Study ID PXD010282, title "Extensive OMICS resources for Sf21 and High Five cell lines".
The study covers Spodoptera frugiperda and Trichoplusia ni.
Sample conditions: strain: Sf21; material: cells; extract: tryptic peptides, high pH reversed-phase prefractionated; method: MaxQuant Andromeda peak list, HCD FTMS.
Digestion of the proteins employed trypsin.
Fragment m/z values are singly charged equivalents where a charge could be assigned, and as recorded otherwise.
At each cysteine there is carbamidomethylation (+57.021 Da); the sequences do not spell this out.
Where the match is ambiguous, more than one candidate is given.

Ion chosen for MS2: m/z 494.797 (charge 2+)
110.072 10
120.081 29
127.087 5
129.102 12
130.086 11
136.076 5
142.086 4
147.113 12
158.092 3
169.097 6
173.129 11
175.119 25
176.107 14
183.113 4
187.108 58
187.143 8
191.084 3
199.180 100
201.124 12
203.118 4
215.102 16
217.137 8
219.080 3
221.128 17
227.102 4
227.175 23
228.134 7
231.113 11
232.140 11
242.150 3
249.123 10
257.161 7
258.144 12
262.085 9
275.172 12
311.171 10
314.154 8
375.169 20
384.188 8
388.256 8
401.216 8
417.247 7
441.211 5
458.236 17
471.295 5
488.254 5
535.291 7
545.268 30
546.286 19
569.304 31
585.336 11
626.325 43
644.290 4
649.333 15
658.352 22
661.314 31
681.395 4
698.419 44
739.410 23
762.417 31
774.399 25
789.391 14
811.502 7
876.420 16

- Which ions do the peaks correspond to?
  a_2 at 199.18, y_6-64 at 698.42, y_6 at 762.42, b_2 at 227.18, int(LNM[Oxidation]) at 375.17, y_5 at 649.33, y_1-18 at 129.10, y_2-17 at 258.14, y_1 at 147.11, y_2 at 275.17, y_5-64 at 585.34, y_1-17 at 130.09, y_3 at 388.26, y_2-18 at 257.16, y_4 at 535.29, y_7-64 at 811.50, int(ILNM[Oxidation]) at 488.25, y_4-64 at 471.30

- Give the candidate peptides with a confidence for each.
    LILNM[Oxidation]IQK - 0.99

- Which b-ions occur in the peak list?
  b2.